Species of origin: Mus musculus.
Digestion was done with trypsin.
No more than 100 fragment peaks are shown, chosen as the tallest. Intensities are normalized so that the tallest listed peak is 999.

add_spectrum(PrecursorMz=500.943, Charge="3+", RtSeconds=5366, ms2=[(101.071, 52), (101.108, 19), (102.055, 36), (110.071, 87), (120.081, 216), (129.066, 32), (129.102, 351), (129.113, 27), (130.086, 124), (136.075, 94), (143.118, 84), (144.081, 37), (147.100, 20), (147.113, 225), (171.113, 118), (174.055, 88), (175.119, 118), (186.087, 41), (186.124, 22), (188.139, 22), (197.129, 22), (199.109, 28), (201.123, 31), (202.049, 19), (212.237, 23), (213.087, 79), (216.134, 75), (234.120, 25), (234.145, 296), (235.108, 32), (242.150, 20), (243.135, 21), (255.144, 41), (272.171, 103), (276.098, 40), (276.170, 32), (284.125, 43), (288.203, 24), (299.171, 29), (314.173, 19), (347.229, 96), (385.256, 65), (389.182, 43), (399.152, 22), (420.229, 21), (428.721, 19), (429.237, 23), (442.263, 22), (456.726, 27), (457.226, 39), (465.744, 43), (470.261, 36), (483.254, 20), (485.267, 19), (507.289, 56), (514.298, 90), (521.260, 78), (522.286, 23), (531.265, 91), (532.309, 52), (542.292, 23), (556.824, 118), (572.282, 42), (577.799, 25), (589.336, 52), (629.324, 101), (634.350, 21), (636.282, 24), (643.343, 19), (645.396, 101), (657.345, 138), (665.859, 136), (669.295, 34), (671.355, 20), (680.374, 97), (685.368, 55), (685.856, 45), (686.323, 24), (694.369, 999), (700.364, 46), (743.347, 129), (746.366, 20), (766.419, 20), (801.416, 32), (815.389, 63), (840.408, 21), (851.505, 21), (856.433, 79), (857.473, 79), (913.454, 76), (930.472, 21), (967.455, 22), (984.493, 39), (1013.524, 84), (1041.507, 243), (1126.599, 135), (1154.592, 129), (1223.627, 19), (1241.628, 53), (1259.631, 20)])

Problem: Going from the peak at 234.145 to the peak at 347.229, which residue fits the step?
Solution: The two peaks differ by 113.084; this matches leucine or isoleucine (L/I), residue mass 113.084.

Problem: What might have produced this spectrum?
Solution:
1. LGW(diox)VRPDLGQLSK [probable]

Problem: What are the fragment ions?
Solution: 147.11 = y1, 234.15 = y2, 347.23 = y3, 532.31 = y5, 645.40 = y6, 857.47 = y8, 429.24 = y8²⁺, 507.29 = y9²⁺, 556.82 = y10²⁺, 665.86 = y11²⁺, 694.37 = y12²⁺, 171.11 = b2, 389.18 = b3, 856.43 = b7, 428.72 = b7²⁺, 485.27 = b8²⁺, 1154.59 = b10, 577.80 = b10²⁺, 634.35 = b11²⁺, 129.10 = y1-H2O, 130.09 = y1-NH3, 216.13 = y2-H2O, 514.30 = y5-H2O, 420.23 = y8-H2O²⁺, 657.35 = y11-NH3²⁺, 685.37 = y12-H2O²⁺, 685.86 = y12-NH3²⁺, 143.12 = a2, 1126.60 = a10, 186.09 = internal-GQ, 201.12 = internal-LS, 213.09 = internal-PD, 242.15 = internal-QL, 276.10 = internal-GW(diox), 299.17 = internal-LGQ, 531.27 = internal-GW(diox)VR, 101.07 = Imm-Q, 101.11 = Imm-K, 129.11 = Imm-R

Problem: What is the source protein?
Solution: NADH dehydrogenase [ubiquinone] 1 alpha subcomplex subunit 8 (Ndufa8, Q9DCJ5), residues 115 to 127.

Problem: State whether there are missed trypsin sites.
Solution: Zero missed sites.

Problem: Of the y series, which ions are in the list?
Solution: y1, y2, y3, y5, y6, y8, y9, y10, y11 and y12.

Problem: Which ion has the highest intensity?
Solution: Identity of m/z 694.369: y12²⁺ - the last 12 residues (GWVRPDLGQLSK), charge 2+.